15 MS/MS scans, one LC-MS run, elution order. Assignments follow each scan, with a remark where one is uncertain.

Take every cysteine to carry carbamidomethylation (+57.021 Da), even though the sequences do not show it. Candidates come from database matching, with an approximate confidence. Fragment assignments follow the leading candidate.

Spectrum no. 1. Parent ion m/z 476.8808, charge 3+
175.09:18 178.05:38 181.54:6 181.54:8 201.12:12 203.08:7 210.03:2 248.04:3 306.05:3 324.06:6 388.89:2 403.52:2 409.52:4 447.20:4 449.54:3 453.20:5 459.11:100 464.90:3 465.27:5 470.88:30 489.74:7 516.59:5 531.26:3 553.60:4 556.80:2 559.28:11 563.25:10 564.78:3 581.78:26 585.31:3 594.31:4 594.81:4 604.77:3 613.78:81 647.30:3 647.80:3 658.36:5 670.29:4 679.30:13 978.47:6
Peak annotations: [(175.09, "a2"), (203.08, "b2"), (409.52, "y10+++"), (453.20, "y11+++"), (470.88, "precursor-H2O+++"), (489.74, "y8++"), (531.26, "y4-H2O"), (563.25, "y9++"), (581.78, "y10-CH4SO++"), (604.77, "y10-H2O++"), (613.78, "y10++"), (647.30, "y11-CH4SO++"), (647.80, "y11-CH4SO++ isotope"), (670.29, "y11-H2O++"), (679.30, "y11++"), (978.47, "y8")]
Best match: AMTM[Oxidation]SGERECLK
ID confidence: high
Formula: C55H97N17O21S3 | Theoretical neutral mass: 1427.6207 Da | Explained intensity: 49% | Source protein: 26S proteasome non-ATPase regulatory subunit 2 (PSMD2, Q13200) | Species: Homo sapiens | Specificity: one end was not made by the enzyme

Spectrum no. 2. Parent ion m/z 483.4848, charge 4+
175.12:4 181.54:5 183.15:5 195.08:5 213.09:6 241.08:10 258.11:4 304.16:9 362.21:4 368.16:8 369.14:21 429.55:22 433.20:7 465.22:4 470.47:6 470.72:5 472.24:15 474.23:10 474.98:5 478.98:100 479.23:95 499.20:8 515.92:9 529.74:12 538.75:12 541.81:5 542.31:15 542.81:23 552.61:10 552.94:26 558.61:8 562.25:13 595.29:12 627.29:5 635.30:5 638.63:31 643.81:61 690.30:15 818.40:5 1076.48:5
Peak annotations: [(175.12, "y1"), (241.08, "b2-NH3"), (258.11, "b2"), (304.16, "y2"), (368.16, "b3-H2O"), (369.14, "b3-NH3"), (429.55, "y10+++"), (433.20, "y3"), (465.22, "y7-H2O++"), (472.24, "y11+++"), (474.23, "y7++"), (478.98, "precursor-H2O++++"), (479.23, "precursor-NH3++++"), (499.20, "b4-H2O"), (515.92, "y12+++"), (529.74, "y8-H2O++"), (538.75, "y8++"), (558.61, "y13+++"), (562.25, "y4"), (595.29, "y9++"), (627.29, "b5-H2O"), (635.30, "y10-NH3++"), (643.81, "y10++"), (690.30, "y5"), (818.40, "y6"), (1076.48, "y8")]
Best match: QEQMKPLEEKQEEER
ID confidence: very high
Formula: C79H131N23O31S | Theoretical neutral mass: 1929.9102 Da | Explained intensity: 76% | Source protein: 26S proteasome regulatory subunit 4 (PSMC1, P62191) | Species: Homo sapiens | Specificity: one end was not made by the enzyme

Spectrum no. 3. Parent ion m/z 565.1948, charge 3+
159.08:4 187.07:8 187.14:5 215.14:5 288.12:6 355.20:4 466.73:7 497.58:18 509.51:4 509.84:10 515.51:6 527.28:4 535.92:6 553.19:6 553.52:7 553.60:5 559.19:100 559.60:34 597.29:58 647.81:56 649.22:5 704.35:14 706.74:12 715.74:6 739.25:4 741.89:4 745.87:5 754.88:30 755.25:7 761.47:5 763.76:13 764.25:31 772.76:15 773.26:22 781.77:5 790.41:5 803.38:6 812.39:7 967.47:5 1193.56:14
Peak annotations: [(559.19, "precursor-H2O+++"), (649.22, "b11-H2O++"), (706.74, "b12-H2O++"), (715.74, "b12++"), (739.25, "y12++"), (763.76, "b13-H2O++"), (764.25, "b13-NH3++"), (772.76, "b13++"), (773.26, "b13++ isotope")]
Best match: ESLKEEDESDDDNM with a calcium ion in place of two protons (+37.947 Da) (unlocalised)
ID confidence: low

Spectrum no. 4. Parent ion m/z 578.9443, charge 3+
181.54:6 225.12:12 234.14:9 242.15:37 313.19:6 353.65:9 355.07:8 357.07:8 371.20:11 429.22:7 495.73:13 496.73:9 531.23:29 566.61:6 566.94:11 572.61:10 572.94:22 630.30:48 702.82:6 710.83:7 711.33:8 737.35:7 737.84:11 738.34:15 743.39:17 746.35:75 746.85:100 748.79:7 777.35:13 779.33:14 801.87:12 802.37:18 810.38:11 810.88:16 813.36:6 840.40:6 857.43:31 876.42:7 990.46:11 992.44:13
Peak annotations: [(225.12, "b2-NH3"), (234.14, "y2"), (242.15, "b2"), (313.19, "b3"), (371.20, "y3"), (429.22, "y7++"), (531.23, "y4"), (572.94, "precursor-H2O+++"), (630.30, "y5"), (702.82, "y12-H2O++"), (738.34, "y13-H2O++"), (743.39, "y6"), (779.33, "b7"), (802.37, "y14-H2O++"), (840.40, "y7-NH3"), (857.43, "y7"), (992.44, "b9")]
Best match: LQAQQDAVNIVCHSK with an aluminium ion in place of three protons (+23.958 Da) (unlocalised)
ID confidence: high
Source protein: 26S proteasome non-ATPase regulatory subunit 4 (PSMD4, P55036) | Species: Homo sapiens

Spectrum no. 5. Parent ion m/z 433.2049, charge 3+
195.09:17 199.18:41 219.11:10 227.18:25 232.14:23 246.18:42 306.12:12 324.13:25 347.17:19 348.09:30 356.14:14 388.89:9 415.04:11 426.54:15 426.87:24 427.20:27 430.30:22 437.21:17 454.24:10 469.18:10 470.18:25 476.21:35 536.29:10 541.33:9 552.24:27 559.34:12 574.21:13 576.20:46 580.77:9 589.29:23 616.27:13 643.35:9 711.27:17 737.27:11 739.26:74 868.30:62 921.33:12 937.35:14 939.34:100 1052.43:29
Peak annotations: [(195.09, "b2"), (219.11, "b4++"), (246.18, "y2"), (306.12, "b3-H2O"), (324.13, "b3"), (427.20, "precursor-H2O+++"), (430.30, "y4"), (437.21, "b4"), (470.18, "b8++"), (541.33, "y5-H2O"), (559.34, "y5"), (576.20, "b5"), (580.77, "y10++"), (711.27, "a6"), (739.26, "b6"), (868.30, "b7"), (921.33, "b8-H2O"), (939.34, "b8"), (1052.43, "b9")]
Best match: HGEIDYEAIVK plus an aluminium ion in place of three protons (+23.958 Da), site not determined
ID confidence: high
Source protein: 26S proteasome regulatory subunit 10B (PSMC6, P62333) | Species: Homo sapiens

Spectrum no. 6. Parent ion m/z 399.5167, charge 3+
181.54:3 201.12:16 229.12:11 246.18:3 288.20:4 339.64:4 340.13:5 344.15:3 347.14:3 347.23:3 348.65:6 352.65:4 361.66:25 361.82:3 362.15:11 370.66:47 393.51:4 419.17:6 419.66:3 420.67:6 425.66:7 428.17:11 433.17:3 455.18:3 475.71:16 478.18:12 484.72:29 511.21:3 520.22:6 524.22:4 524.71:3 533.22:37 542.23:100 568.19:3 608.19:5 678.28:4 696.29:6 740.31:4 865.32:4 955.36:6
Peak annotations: [(201.12, "a2"), (229.12, "b2"), (246.18, "y2"), (344.15, "DID internal"), (347.23, "y3"), (361.66, "y6-H2O++"), (361.82, "y9+++"), (362.15, "y6-NH3++"), (370.66, "y6++"), (393.51, "precursor-H2O+++"), (419.17, "y7-H2O++"), (419.66, "y7-NH3++"), (428.17, "y7++"), (475.71, "y8-H2O++"), (484.72, "y8++"), (533.22, "y9-H2O++"), (542.23, "y9++"), (740.31, "y6")]
Best match: IDIDPEETVK with a calcium ion in place of two protons (+37.947 Da); the site is not settled
ID confidence: high
Source protein: UV excision repair protein RAD23 homolog B (RAD23B, P54727) | Species: Homo sapiens

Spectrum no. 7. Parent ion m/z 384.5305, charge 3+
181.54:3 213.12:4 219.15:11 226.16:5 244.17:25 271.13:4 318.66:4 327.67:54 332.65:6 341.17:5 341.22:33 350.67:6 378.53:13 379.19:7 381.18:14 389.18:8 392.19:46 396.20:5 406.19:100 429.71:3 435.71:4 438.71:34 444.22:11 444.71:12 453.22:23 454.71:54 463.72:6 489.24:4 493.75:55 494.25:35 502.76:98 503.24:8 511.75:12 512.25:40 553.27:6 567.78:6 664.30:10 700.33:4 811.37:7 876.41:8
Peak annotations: [(219.15, "a2"), (226.16, "y2-H2O"), (244.17, "y2"), (341.22, "y3"), (378.53, "precursor-H2O+++"), (396.20, "y7++"), (444.22, "y8-H2O++"), (444.71, "y8-NH3++"), (453.22, "y8++"), (493.75, "y9-H2O++"), (494.25, "y9-NH3++"), (502.76, "y9++"), (811.37, "b7")]
Best match: FVNLGIEPPK plus a calcium ion in place of two protons (+37.947 Da), site not determined
ID confidence: high
Source protein: 26S proteasome regulatory subunit 7 (PSMC2, P35998) | Species: Homo sapiens

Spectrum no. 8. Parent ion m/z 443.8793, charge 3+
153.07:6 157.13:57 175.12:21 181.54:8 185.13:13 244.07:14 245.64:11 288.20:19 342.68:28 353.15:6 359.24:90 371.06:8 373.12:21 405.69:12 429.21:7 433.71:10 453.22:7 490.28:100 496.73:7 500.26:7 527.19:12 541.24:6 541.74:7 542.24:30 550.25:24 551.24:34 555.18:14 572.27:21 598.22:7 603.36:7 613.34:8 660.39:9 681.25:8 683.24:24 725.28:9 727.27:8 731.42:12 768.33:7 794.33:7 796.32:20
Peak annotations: [(157.13, "a2"), (175.12, "y1"), (185.13, "b2"), (245.64, "y4++"), (288.20, "y2"), (359.24, "y3"), (433.71, "y8-H2O++"), (490.28, "y4"), (603.36, "y5"), (660.39, "y6"), (727.27, "b7"), (731.42, "y7")]
Best match: AICTEAGLMALR + an aluminium ion in place of three protons (+23.958 Da) (site open)
ID confidence: high
Source protein: 26S proteasome regulatory subunit 4 (PSMC1, P62191) | Species: Homo sapiens

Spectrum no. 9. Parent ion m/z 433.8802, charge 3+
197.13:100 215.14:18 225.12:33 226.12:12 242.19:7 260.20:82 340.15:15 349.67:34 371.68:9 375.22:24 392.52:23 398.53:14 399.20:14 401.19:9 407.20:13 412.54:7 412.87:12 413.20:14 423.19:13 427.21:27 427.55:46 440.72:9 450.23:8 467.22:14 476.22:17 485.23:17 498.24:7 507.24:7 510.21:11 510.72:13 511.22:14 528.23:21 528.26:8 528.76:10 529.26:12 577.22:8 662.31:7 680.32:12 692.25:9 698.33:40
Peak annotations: [(215.14, "a2"), (225.12, "b2-H2O"), (242.19, "y2-H2O"), (260.20, "y2"), (340.15, "b3-H2O"), (371.68, "y6++"), (375.22, "y3"), (510.21, "y4-H2O"), (528.23, "y4"), (529.26, "y9++")]
Best match: ELDTVTLEDIK with an aluminium ion in place of three protons (+23.958 Da) (unlocalised)
ID confidence: high
Source protein: 26S proteasome non-ATPase regulatory subunit 3 (PSMD3, O43242) | Species: Homo sapiens

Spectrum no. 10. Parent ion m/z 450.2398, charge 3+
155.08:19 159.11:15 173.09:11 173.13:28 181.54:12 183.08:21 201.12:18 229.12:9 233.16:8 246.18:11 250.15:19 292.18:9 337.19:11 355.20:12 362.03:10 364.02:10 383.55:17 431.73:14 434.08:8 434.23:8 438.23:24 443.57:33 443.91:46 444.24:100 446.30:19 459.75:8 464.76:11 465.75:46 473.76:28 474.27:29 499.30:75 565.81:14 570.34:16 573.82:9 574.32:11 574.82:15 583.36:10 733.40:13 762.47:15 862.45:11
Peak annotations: [(173.09, "a2"), (183.08, "b2-H2O"), (246.18, "y2"), (292.18, "y5++"), (383.55, "y10+++"), (444.24, "precursor-H2O+++"), (446.30, "y4"), (465.75, "y8-H2O++"), (565.81, "y10-H2O++"), (574.82, "y10++"), (583.36, "y5")]
Best match: EASIDILHSIVK plus an aluminium ion in place of three protons (+23.958 Da), site not determined
ID confidence: low

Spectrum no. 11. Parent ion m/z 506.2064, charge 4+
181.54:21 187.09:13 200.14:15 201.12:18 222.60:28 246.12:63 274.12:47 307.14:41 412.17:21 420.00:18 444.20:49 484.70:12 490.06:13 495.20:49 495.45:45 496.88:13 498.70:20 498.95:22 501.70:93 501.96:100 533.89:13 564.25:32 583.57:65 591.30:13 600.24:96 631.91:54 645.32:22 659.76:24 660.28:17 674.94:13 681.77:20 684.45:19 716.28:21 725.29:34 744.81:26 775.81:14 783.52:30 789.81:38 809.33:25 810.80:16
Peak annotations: [(222.60, "y3++"), (246.12, "a2"), (274.12, "b2"), (307.14, "y2"), (412.17, "y6++"), (444.20, "y3"), (496.88, "y12+++"), (501.70, "precursor-H2O++++"), (501.96, "precursor-NH3++++"), (583.57, "y14+++"), (659.76, "y10++"), (660.28, "y5"), (744.81, "y12++"), (809.33, "y13++")]
Best match: SWMEGLTLQDYSEHCK plus a calcium ion in place of two protons (+37.947 Da), site not determined
ID confidence: high
Source protein: 26S proteasome non-ATPase regulatory subunit 14 (PSMD14, O00487) | Species: Homo sapiens

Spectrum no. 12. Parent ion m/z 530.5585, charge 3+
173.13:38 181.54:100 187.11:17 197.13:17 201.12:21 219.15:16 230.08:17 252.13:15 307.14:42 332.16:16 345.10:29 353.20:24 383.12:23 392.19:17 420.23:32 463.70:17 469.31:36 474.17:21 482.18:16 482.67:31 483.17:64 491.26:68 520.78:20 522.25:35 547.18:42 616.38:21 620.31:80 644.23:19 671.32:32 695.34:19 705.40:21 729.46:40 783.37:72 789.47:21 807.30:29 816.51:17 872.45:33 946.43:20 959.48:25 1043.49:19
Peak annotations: [(230.08, "b2"), (307.14, "y2"), (332.16, "APY internal"), (345.10, "b3"), (392.19, "y6++"), (420.23, "y3"), (491.26, "y4"), (522.25, "y8++"), (547.18, "b5"), (620.31, "y5"), (644.23, "b6"), (783.37, "y6"), (807.30, "b7"), (946.43, "y7"), (1043.49, "y8")]
Best match: DNN[Deamidated]MAPYYEALCK
ID confidence: high
Other candidates: DN[Deamidated]NMAPYYEALCK (very low)
Positional isomers that this scan does not fully resolve.
Formula: C68H100N16O24S2 | Theoretical neutral mass: 1588.6538 Da | Explained intensity: 43% | Source protein: 26S proteasome non-ATPase regulatory subunit 6 (PSMD6, Q15008) | Species: Homo sapiens

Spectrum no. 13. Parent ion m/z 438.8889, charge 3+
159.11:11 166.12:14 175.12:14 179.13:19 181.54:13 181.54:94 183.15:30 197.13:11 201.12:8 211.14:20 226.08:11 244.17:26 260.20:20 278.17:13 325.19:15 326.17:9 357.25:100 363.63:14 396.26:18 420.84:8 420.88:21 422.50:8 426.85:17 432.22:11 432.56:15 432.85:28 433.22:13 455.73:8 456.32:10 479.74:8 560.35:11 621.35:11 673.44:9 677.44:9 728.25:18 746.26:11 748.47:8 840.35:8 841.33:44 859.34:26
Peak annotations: [(179.13, "y3++"), (226.08, "b2-H2O"), (260.20, "y2"), (357.25, "y3"), (456.32, "y4"), (479.74, "y8++"), (728.25, "b6-H2O"), (746.26, "b6"), (841.33, "b7-H2O"), (859.34, "b7")]
Best match: ENLSYDLVPLK + an aluminium ion in place of three protons (+23.958 Da) (site open)
ID confidence: high
Source protein: Heat shock protein 105 kDa (HSPH1, Q92598) | Species: Homo sapiens

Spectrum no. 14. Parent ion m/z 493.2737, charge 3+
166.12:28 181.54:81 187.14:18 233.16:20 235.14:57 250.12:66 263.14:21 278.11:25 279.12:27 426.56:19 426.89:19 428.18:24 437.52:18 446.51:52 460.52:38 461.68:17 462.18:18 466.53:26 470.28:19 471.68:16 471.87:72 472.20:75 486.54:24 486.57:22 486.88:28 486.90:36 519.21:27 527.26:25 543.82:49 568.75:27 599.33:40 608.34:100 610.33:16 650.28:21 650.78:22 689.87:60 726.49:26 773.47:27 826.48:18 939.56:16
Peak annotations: [(235.14, "a2"), (263.14, "b2"), (470.28, "y8++"), (543.82, "y9++"), (599.33, "y10-H2O++"), (608.34, "y10++"), (689.87, "y11++"), (826.48, "y7"), (939.56, "y8")]
Best match: VYEFLD[Dehydrated]KLDVVR
ID confidence: very low
Other candidates: VYEFLDKLD[Dehydrated]VVR (very low)
Positional isomers that this scan does not fully resolve.

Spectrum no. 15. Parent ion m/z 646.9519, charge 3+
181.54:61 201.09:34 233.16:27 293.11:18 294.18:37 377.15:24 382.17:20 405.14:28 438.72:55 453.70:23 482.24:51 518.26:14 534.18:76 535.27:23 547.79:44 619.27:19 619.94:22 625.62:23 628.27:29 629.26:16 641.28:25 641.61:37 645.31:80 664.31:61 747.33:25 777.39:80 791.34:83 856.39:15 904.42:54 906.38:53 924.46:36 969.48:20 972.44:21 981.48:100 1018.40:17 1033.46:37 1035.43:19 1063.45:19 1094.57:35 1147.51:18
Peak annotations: [(233.16, "a2"), (294.18, "y2"), (453.70, "y7++"), (482.24, "y4"), (625.62, "precursor-CH4SO+++"), (628.27, "b5"), (641.28, "precursor-NH3+++"), (641.61, "precursor-NH3+++ isotope"), (645.31, "y5"), (791.34, "b6"), (904.42, "b7"), (906.38, "y7"), (1018.40, "y8-NH3"), (1033.46, "b8"), (1035.43, "y8"), (1147.51, "b9")]
Best match: FLDHDYLENM[Oxidation]YGMFK
ID confidence: very high
Formula: C89H123N19O26S2 | Theoretical neutral mass: 1937.8328 Da | Explained intensity: 41% | Source protein: 26S proteasome non-ATPase regulatory subunit 7 (PSMD7, P51665) | Species: Homo sapiens | Specificity: one end was not made by the enzyme

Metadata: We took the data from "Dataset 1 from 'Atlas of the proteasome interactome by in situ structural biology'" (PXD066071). The material is from Homo sapiens. In situ photo-crosslinking (SDA, UV) of HCT116 cells with a tagged proteasome subunit, followed by pull-down and crosslinking mass spectrometry to map proteasome interactions. These runs are size-exclusion fractions of enriched crosslinked peptides from the 26S proteasome, measured with a BoxCar method. Sample details: treatment: in situ SDA crosslinking with UV; fraction: SEC fraction 10. Protein digestion was performed with trypsin. Instrument: Orbitrap Eclipse.